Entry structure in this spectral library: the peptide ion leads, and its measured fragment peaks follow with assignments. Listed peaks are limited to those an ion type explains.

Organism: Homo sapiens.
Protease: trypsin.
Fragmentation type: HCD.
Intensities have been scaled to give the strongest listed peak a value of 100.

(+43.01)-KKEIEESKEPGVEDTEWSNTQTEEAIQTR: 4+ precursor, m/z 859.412
259.093 = 5 int(EE) | 276.166 = 20 y2 | 404.224 = 57 y3 | 498.219 = 9 int(PGVED) |
517.308 = 44 y4 | 564.283 = 11 b9-17^2 | 572.801 = 18 b9^2 | 588.346 = 44 y5 |
699.366 = 14 b12^2 | 717.389 = 58 y6 | 763.891 = 5 b13^2 | 773.372 = 5 y13-18^2 |
787.370 = 24 b20^3 | 800.406 = 11 b6 | 821.393 = 10 b14^2 | 846.429 = 51 y7 |
863.415 = 6 b15-17^2 | 929.468 = 6 y8-18 | 936.448 = 28 b16^2 | 936.948 = 42 b16^2 M+1 |
947.479 = 100 y8 | 1029.482 = 16 b17^2 | 1057.520 = 13 y9-18 | 1058.520 = 14 y9-17 |
1063.981 = 5 b18-18^2 | 1075.538 = 31 y9 | 1130.020 = 13 b19^2 | 1144.585 = 6 b9 |
1176.570 = 15 y10 | 1244.568 = 5 b21^2 | 1273.611 = 5 y11-17 | 1290.619 = 6 y11 |
1359.654 = 6 y12-18
How sure: very high, 99%

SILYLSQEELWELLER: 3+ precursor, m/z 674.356
136.075 = 44 immonium Y | 159.091 = 58 immonium W | 173.128 = 100 a2 | 175.119 = 42 y1 |
201.122 = 49 b2 | 216.097 = 20 int(SQ) | 240.098 = 9 int(QE-18) | 243.132 = 5 int(EL) |
249.159 = 31 int(LY-28) | 258.107 = 22 int(QE) | 277.154 = 22 int(LY) | 296.196 = 6 b3-18 |
304.161 = 31 y2 | 314.207 = 21 b3 | 316.128 = 6 int(WE) | 414.717 = 10 y6-17^2 |
417.244 = 43 y3 | 459.259 = 18 b4-18 | 477.271 = 12 b4 | 530.328 = 74 y4 |
641.359 = 21 y5-18 | 659.371 = 83 y5 | 845.448 = 51 y6 | 1087.570 = 6 y8
How sure: very high, 99%

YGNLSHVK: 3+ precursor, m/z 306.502
110.073 = 9 immonium H | 129.104 = 7 y1-18 | 130.088 = 8 y1-17 | 136.078 = 100 immonium Y |
147.115 = 9 y1 | 193.100 = 2 a2 | 221.096 = 1 b2 | 228.174 = 1 y2-18 |
246.185 = 10 y2 | 324.173 = 9 int(SHV) | 335.139 = 4 b3 | 338.188 = 6 int(LSH) |
369.207 = 3 y7-17^2 | 383.245 = 5 y3 | 437.258 = 4 int(LSHV) | 470.279 = 23 y4 |
565.358 = 1 y5-18 | 583.365 = 16 y5 | 680.381 = 1 y6-17
How sure: very high, 99%

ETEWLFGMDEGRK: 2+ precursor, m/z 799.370
120.081 = 12 immonium F | 147.113 = 5 y1 | 159.092 = 34 immonium W | 213.087 = 20 b2-18 |
231.097 = 11 b2 | 288.134 = 5 int(EW-28) | 298.120 = 7 int(EW-18) | 316.129 = 12 int(EW) |
342.130 = 24 b3-18 | 360.140 = 27 b3 | 360.235 = 9 y3 | 417.177 = 6 int(TEW) |
429.211 = 5 int(EWL) | 470.222 = 6 y8^2 | 489.277 = 26 y4 | 518.225 = 8 a4 |
528.210 = 21 b4-18 | 546.223 = 14 b4 | 604.304 = 13 y5 | 619.805 = 10 y10^2 |
631.308 = 6 a5 | 641.293 = 9 b5-18 | 659.304 = 9 b5 | 684.325 = 7 y11^2 |
735.348 = 12 y6 | 790.363 = 17 parent-18^2 | 792.365 = 66 y7 | 921.419 = 5 y8-18 |
939.435 = 100 y8 | 1052.520 = 42 y9 | 1238.603 = 13 y10
How sure: very high, 99%